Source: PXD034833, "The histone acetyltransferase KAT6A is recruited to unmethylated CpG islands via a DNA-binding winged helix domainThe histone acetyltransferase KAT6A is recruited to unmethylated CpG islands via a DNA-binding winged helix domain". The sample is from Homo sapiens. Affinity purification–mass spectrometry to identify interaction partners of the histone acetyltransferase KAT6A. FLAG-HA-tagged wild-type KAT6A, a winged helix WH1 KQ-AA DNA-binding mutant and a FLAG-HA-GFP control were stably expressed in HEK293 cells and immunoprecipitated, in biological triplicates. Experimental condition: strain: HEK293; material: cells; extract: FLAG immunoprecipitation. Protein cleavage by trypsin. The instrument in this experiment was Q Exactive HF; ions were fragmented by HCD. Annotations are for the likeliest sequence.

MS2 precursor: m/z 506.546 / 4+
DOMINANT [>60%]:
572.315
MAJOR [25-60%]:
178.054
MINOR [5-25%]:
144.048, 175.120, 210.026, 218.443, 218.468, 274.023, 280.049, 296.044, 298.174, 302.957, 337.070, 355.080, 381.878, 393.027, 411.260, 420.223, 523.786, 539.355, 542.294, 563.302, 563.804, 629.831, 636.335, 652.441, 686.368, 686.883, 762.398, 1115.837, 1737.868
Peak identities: 572.32 y9(2+), 381.88 y9(3+), 629.83 y10(2+), 563.80 y9-NH3(2+), 298.17 int. LPS, 686.37 y11(2+), 652.44 b6, 175.12 y1, 539.36 b5, 563.30 y9-H2O(2+), 411.26 int. LPSL, 523.79 y8(2+), 420.22 y10(3+)
Shortlist:
  KLPSLLLDPTEETVRRR | 90%
Mods: none
Chemical formula: C88H155N27O27
Share of listed intensity explained: 56%
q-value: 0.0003
Taxon: Homo sapiens